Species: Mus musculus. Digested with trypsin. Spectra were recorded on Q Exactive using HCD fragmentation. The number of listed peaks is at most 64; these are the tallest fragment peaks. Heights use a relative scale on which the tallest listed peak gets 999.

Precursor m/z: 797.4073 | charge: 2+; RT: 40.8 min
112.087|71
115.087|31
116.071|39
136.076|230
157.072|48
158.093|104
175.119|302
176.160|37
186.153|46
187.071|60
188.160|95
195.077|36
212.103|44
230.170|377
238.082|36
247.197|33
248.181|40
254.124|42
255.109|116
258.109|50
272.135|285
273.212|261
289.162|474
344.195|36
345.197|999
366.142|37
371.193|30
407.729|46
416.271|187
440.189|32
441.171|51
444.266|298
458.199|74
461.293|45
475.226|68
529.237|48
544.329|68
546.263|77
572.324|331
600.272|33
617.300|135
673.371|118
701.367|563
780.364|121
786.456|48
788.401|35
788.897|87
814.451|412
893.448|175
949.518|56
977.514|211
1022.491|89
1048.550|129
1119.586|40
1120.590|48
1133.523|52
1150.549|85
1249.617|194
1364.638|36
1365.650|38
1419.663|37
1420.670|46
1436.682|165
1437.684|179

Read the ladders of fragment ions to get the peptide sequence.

Given a precursor m/z of 797.4073 and a charge of 2+, the neutral mass equals 1592.800 Da.

With water plus a proton (19.018) as the starting point, the y ladder from the C-terminus reads:
y1 175.119: +156.101 = R
y2 289.162: +114.043 = N
y ion 475.226: +186.064 = tentatively W, or A + D, or E + G, order unknown
y ion 546.263: +71.037 = A
y ion 617.300: +71.037 = A
y ion 780.364: +163.064 = Y
y ion 893.448: +113.084 = L/I
y ion 1022.491: +129.043 = E
y ion 1150.549: +128.058 = Q
y ion 1249.617: +99.068 = V
Spacing between the final y ion and MH+: 344.19 = D with the terminal +229.16

b ladder, starting at 1.007 for a proton, read from the N-terminus:
b1 345.197: +344.190 = D with the terminal +229.16
b2 444.266: +99.069 = V
b3 572.324: +128.058 = Q
b4 701.367: +129.043 = E
b5 814.451: +113.084 = L/I
b6 977.514: +163.063 = Y
b7 1048.550: +71.036 = A
b8 1119.586: +71.036 = A

From these steps alone: (tmt)-DVQELYAA[186.064 Da]NR. Mass does not tell L from I, so L stands for either.

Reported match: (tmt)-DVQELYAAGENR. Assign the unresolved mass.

186.064 = GE (calculated 186.064)
The whole peptide comes to 1592.800 Da, against 1592.800 measured.

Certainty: 99%
Peak labels:
112.087	imm R-NH3
136.076	imm Y
158.093	y(1)-NH3
175.119	y(1)
187.071	GE internal
230.170	cleaved tag
258.109	QE internal
272.135	y(2)-NH3
289.162	y(2)
345.197	b(1)
371.193	QEL internal
416.271	a(2)
444.266	b(2)
458.199	y(4)-NH3
475.226	y(4)
529.237	y(5)-NH3
544.329	a(3)
546.263	y(5)
572.324	b(3)
600.272	y(6)-NH3
617.300	y(6)
673.371	a(4)
701.367	b(4)
780.364	y(7)
786.456	a(5)
788.401	parent-H2O++
788.897	parent-NH3++
814.451	b(5)
893.448	y(8)
949.518	a(6)
977.514	b(6)
1022.491	y(9)
1048.550	b(7)
1119.586	b(8)
1120.590	b(8) iso1
1133.523	y(10)-NH3
1150.549	y(10)
1249.617	y(11)